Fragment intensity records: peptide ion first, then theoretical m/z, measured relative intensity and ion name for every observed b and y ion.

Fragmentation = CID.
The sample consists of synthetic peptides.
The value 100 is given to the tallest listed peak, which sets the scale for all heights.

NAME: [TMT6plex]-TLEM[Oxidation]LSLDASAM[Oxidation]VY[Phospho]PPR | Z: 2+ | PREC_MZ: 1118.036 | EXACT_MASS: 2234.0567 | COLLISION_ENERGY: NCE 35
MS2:
331.218 : 2.0 "b1"
369.224 : 22.0 "y3"
444.302 : 4.0 "b2"
573.345 : 18.0 "b3"
612.254 : 22.0 "y4"
711.323 : 11.0 "y5"
720.380 : 10.0 "b4"
758.349 : 3.0 "y13(2+)"
831.867 : 2.0 "y14(2+)"
833.464 : 17.0 "b5"
858.358 : 11.0 "y6"
896.388 : 3.0 "y15(2+)"
920.496 : 10.0 "b6"
929.395 : 13.0 "y7"
952.930 : 9.0 "y16(2+)"
1016.427 : 23.0 "y8"
1033.580 : 12.0 "b7"
1087.464 : 100.0 "y9"
1148.607 : 69.0 "b8"
1202.491 : 18.0 "y10"
1219.644 : 17.0 "b9"
1306.676 : 11.0 "b10"
1315.575 : 9.0 "y11"
1377.713 : 10.0 "b11"
1402.607 : 17.0 "y12"
1515.691 : 8.0 "y13"
1524.749 : 7.0 "b12"
1623.817 : 11.0 "b13"
1662.727 : 5.0 "y14"
1791.769 : 4.0 "y15"
1866.847 : 17.0 "b14"
1904.853 : 2.0 "y16"
//

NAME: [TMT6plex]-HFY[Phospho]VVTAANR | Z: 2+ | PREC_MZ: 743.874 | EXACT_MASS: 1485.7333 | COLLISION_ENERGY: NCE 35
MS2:
289.162 : 9.0 "y2"
316.180 : 2.0 "y6(2+)"
360.199 : 24.0 "y3"
365.714 : 3.0 "y7(2+)"
367.229 : 46.0 "b1"
431.236 : 35.0 "y4"
478.236 : 13.0 "b5(2+)"
487.229 : 8.0 "y8(2+)"
514.298 : 34.0 "b2"
528.759 : 7.0 "b6(2+)"
532.284 : 39.0 "y5"
560.763 : 8.0 "y9(2+)"
564.278 : 2.0 "b7(2+)"
599.797 : 9.0 "b8(2+)"
631.352 : 30.0 "y6"
656.818 : 24.0 "b9(2+)"
730.421 : 85.0 "y7"
757.327 : 36.0 "b3"
856.396 : 29.0 "b4"
955.464 : 53.0 "b5"
973.450 : 40.0 "y8"
1056.512 : 9.0 "b6"
1120.519 : 100.0 "y9"
1127.549 : 18.0 "b7"
1198.586 : 18.0 "b8"
1312.629 : 32.0 "b9"
//

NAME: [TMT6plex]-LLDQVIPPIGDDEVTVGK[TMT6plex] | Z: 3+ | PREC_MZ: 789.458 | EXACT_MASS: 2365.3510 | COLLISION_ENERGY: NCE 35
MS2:
376.276 : 7.0 "y1"
433.297 : 66.2 "y2"
456.338 : 4.2 "b2"
532.366 : 9.9 "y3"
633.413 : 16.9 "y4"
699.424 : 2.8 "b4"
728.398 : 74.7 "y12(2+)"
732.482 : 4.2 "y5"
798.492 : 5.6 "b5"
911.576 : 100.0 "b6"
1148.600 : 2.8 "y9"
1218.766 : 7.0 "b9"
1455.789 : 2.8 "y12"
//

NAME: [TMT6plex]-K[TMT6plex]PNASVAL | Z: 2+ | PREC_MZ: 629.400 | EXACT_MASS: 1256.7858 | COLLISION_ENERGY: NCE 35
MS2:
435.284 : 10.0 "b4(2+)"
478.800 : 67.0 "b5(2+)"
528.334 : 95.0 "b6(2+)"
563.853 : 100.0 "b7(2+)"
587.428 : 23.0 "b1"
671.372 : 8.0 "y7"
798.524 : 1.0 "b3"
869.561 : 2.0 "b4"
956.593 : 4.0 "b5"
1055.661 : 2.0 "b6"
//

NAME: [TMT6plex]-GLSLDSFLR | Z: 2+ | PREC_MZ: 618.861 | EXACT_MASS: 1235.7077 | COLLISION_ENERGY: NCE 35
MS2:
287.192 : 3.0 "b1"
400.276 : 5.0 "b2"
435.271 : 1.0 "y3"
487.308 : 5.0 "b3"
522.303 : 100.0 "y4"
600.392 : 12.0 "b4"
637.330 : 3.0 "y5"
715.419 : 94.0 "b5"
750.414 : 2.0 "y6"
802.451 : 9.0 "b6"
837.446 : 5.0 "y7"
949.519 : 15.0 "b7"
950.531 : 8.0 "y8"
1062.603 : 11.0 "b8"
//

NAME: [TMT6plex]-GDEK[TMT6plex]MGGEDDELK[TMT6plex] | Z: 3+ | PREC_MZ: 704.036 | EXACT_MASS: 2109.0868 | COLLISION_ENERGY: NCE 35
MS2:
287.192 : 1.0 "b1"
376.276 : 11.0 "y1"
402.219 : 21.0 "b2"
444.763 : 5.0 "b4(2+)"
489.360 : 13.0 "y2"
510.283 : 11.0 "b5(2+)"
517.764 : 2.0 "y7(2+)"
531.261 : 7.0 "b3"
538.794 : 6.0 "b6(2+)"
546.275 : 2.0 "y8(2+)"
567.305 : 7.0 "b7(2+)"
618.402 : 37.0 "y3"
631.826 : 20.0 "b8(2+)"
689.340 : 55.0 "b9(2+)"
733.429 : 31.0 "y4"
746.853 : 81.0 "b10(2+)"
790.424 : 13.0 "y10(2+)"
811.374 : 23.0 "b11(2+)"
848.456 : 8.0 "y5"
854.945 : 36.0 "y11(2+)"
867.916 : 15.0 "b12(2+)"
888.519 : 1.0 "b4"
912.458 : 4.0 "y12(2+)"
977.499 : 100.0 "y6"
1034.520 : 3.0 "y7"
1091.542 : 8.0 "y8"
1222.582 : 1.0 "y9"
1377.672 : 2.0 "b9"
1492.699 : 2.0 "b10"
//

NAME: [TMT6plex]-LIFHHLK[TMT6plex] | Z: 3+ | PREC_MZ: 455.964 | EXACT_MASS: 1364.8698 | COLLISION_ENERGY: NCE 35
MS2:
313.713 : 100.0 "y3(2+)"
343.254 : 16.0 "b1"
370.736 : 7.0 "b4(2+)"
376.276 : 52.0 "y1"
382.242 : 6.0 "y4(2+)"
439.266 : 34.0 "b5(2+)"
489.360 : 76.0 "y2"
495.808 : 17.0 "b6(2+)"
512.319 : 2.0 "y6(2+)"
603.407 : 18.0 "b3"
626.419 : 31.0 "y3"
740.466 : 58.0 "b4"
//

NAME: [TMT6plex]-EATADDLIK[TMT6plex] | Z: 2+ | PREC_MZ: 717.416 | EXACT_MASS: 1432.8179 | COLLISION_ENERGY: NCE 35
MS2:
359.213 : 24.0 "b1"
376.276 : 44.0 "y1"
430.250 : 15.0 "b2"
489.360 : 17.0 "y2"
531.298 : 15.0 "b3"
602.444 : 100.0 "y3"
832.498 : 88.0 "y5"
903.535 : 13.0 "y6"
945.473 : 24.0 "b7"
1004.583 : 19.0 "y7"
1058.557 : 28.0 "b8"
1075.620 : 25.0 "y8"
//

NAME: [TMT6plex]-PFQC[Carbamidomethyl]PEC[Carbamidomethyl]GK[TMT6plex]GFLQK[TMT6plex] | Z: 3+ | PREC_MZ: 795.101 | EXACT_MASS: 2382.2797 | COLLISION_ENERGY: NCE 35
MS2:
376.276 : 83.3 "y1"
474.291 : 18.8 "b2"
504.334 : 25.0 "y2"
589.887 : 6.2 "y6(2+)"
602.350 : 43.8 "b3"
617.418 : 29.2 "y3"
618.397 : 33.3 "y7(2+)"
698.413 : 64.6 "y8(2+)"
762.381 : 100.0 "b4"
764.487 : 72.9 "y4"
781.897 : 50.0 "b9(2+)"
810.407 : 18.8 "b10(2+)"
811.460 : 95.8 "y10(2+)"
821.508 : 39.6 "y5"
859.433 : 2.1 "b5"
883.942 : 41.7 "b11(2+)"
891.476 : 81.2 "y11(2+)"
940.484 : 45.8 "b12(2+)"
955.505 : 64.6 "y12(2+)"
988.476 : 29.2 "b6"
1004.513 : 56.2 "b13(2+)"
1029.039 : 27.1 "y13(2+)"
1148.507 : 8.3 "b7"
1205.528 : 4.2 "b8"
1235.788 : 4.2 "y7"
1395.818 : 4.2 "y8"
1621.914 : 6.2 "y10"
1766.876 : 2.1 "b11"
//

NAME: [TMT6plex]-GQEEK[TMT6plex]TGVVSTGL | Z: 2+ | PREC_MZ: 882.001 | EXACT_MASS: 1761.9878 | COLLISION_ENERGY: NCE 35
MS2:
287.192 : 1.0 "b1"
415.250 : 3.0 "b2"
544.293 : 13.0 "b3"
566.324 : 7.0 "b6(2+)"
594.835 : 40.0 "b7(2+)"
644.369 : 98.0 "b8(2+)"
673.335 : 12.0 "b4"
693.903 : 100.0 "b9(2+)"
737.419 : 49.0 "b10(2+)"
787.943 : 26.0 "b11(2+)"
816.454 : 31.0 "b12(2+)"
1030.593 : 6.0 "b5"
1090.667 : 11.0 "y9"
1131.641 : 5.0 "b6"
1188.662 : 4.0 "b7"
1219.710 : 9.0 "y10"
1287.731 : 10.0 "b8"
1348.752 : 3.0 "y11"
1386.799 : 6.0 "b9"
1473.831 : 1.0 "b10"
1476.811 : 1.0 "y12"
//

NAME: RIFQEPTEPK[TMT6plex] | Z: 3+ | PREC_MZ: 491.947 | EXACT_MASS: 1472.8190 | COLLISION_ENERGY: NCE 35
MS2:
209.134 : 1.0 "b3(2+)"
237.168 : 34.0 "y2(2+)"
270.192 : 4.0 "b2"
273.163 : 1.0 "b4(2+)"
301.689 : 3.0 "y3(2+)"
337.685 : 2.0 "b5(2+)"
376.276 : 23.0 "y1"
386.211 : 3.0 "b6(2+)"
400.739 : 16.0 "y5(2+)"
417.261 : 12.0 "b3"
436.735 : 11.0 "b7(2+)"
465.261 : 10.0 "y6(2+)"
473.328 : 100.0 "y2"
501.256 : 35.0 "b8(2+)"
529.290 : 3.0 "y7(2+)"
545.319 : 9.0 "b4"
549.783 : 3.0 "b9(2+)"
602.371 : 9.0 "y3"
659.366 : 5.0 "y9(2+)"
674.362 : 31.0 "b5"
703.419 : 2.0 "y4"
872.462 : 5.0 "b7"
1001.505 : 10.0 "b8"
//

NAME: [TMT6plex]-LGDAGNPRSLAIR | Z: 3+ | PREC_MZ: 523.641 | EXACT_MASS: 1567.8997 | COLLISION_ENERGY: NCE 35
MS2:
175.119 : 5.0 "y1"
343.254 : 2.0 "b1"
359.240 : 2.0 "y3"
400.276 : 1.0 "b2"
406.759 : 8.0 "y7(2+)"
472.324 : 2.0 "y4"
492.291 : 1.0 "y9(2+)"
505.783 : 3.0 "b8(2+)"
515.303 : 44.0 "b3"
527.809 : 100.0 "y10(2+)"
559.356 : 7.0 "y5"
585.323 : 1.0 "y11(2+)"
586.340 : 2.0 "b4"
605.841 : 2.0 "b10(2+)"
613.834 : 6.0 "y12(2+)"
641.359 : 17.0 "b11(2+)"
643.361 : 4.0 "b5"
697.901 : 16.0 "b12(2+)"
757.404 : 7.0 "b6"
//

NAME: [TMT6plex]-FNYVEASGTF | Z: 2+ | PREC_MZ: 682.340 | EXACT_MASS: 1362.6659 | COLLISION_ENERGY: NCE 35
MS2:
267.134 : 20.0 "y2"
324.155 : 10.0 "y3"
377.239 : 10.0 "b1"
411.187 : 50.0 "y4"
482.225 : 40.0 "y5"
491.282 : 20.0 "b2"
611.267 : 70.0 "y6"
654.345 : 100.0 "b3"
710.336 : 10.0 "y7"
753.413 : 60.0 "b4"
882.456 : 60.0 "b5"
953.493 : 80.0 "b6"
1040.525 : 60.0 "b7"
1097.547 : 40.0 "b8"
//

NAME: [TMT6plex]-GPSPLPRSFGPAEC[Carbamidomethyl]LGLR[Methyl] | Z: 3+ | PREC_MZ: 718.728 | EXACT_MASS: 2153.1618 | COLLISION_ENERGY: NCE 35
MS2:
287.192 : 12.0 "b1"
302.219 : 2.0 "y2"
359.240 : 5.0 "y3"
384.244 : 1.0 "b2"
416.721 : 1.0 "y7(2+)"
467.787 : 10.0 "b7(2+)"
471.276 : 21.0 "b3"
472.324 : 15.0 "y4"
493.758 : 4.0 "y9(2+)"
511.303 : 7.0 "b8(2+)"
567.292 : 3.0 "y10(2+)"
568.329 : 3.0 "b4"
584.837 : 7.0 "b9(2+)"
610.808 : 2.0 "y11(2+)"
613.348 : 13.0 "b10(2+)"
632.355 : 37.0 "y5"
661.875 : 5.0 "b11(2+)"
681.413 : 81.0 "b5"
688.859 : 24.0 "y12(2+)"
697.393 : 94.0 "b12(2+)"
737.385 : 9.0 "y13(2+)"
761.397 : 10.0 "y6"
761.914 : 73.0 "b13(2+)"
778.466 : 5.0 "b6"
793.927 : 2.0 "y14(2+)"
832.435 : 8.0 "y7"
841.930 : 42.0 "b14(2+)"
842.454 : 21.0 "y15(2+)"
885.970 : 4.0 "y16(2+)"
898.472 : 25.0 "b15(2+)"
926.982 : 10.0 "b16(2+)"
929.487 : 26.0 "y8"
934.567 : 100.0 "b7"
983.525 : 31.0 "b17(2+)"
986.509 : 33.0 "y9"
1133.577 : 19.0 "y10"
1168.668 : 1.0 "b9"
1220.609 : 24.0 "y11"
//